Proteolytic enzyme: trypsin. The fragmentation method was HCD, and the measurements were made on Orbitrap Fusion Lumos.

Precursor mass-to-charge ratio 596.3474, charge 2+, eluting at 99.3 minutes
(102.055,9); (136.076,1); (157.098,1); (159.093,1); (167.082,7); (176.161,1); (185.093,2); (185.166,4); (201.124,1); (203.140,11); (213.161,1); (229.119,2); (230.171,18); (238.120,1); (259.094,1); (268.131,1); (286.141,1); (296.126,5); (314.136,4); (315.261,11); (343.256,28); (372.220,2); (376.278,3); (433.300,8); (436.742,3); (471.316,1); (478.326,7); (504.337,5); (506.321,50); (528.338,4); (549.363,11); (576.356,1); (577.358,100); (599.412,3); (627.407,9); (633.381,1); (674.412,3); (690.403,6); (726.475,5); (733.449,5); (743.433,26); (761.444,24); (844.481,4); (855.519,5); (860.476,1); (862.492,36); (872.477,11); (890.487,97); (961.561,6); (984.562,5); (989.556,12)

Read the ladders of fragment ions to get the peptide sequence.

Precursor m/z = 596.3474, charge = 2+, neutral mass = 1190.680 Da.

From a start of one proton (1.007), the b ions read from the N-terminal end:
b1 343.256: +342.249 = L/I with the terminal +229.16
b2 506.321: +163.065 = Y
b3 577.358: +71.037 = A
b4 674.412: +97.054 = P
b5 761.444: +87.032 = S
b6 890.487: +129.043 = E
b7 989.556: +99.069 = V
From the last b ion to the whole peptide (MH+ - H2O): 184.12 = tentatively A + L/I, order unknown

Sequence with mass gaps: [+229.1629]-LYAPSEV[184.12 Da]. L stands for leucine or isoleucine, which have the same mass.

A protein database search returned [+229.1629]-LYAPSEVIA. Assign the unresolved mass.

184.12 = IA (calculated 184.121)
The whole peptide comes to 1190.675 Da, against 1190.680 measured.

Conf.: 0.99
Assignments: 102.06 = immonium E, 136.08 = immonium Y, 157.10 = int. PS-CO, 167.08 = int. PS-H2O, 185.09 = int. PS, 185.17 = int. VI-CO, 201.12 = int. EV-CO, 203.14 = y2, 213.16 = int. VI, 229.12 = int. EV, 230.17 = whole tag, 296.13 = int. PSE-H2O, 314.14 = int. PSE, 315.26 = a1, 343.26 = b1, 478.33 = a2, 506.32 = b2, 549.36 = a3, 577.36 = b3, 674.41 = b4, 733.45 = a5, 743.43 = b5-H2O, 761.44 = b5, 862.49 = a6, 872.48 = b6-H2O, 890.49 = b6, 961.56 = a7, 989.56 = b7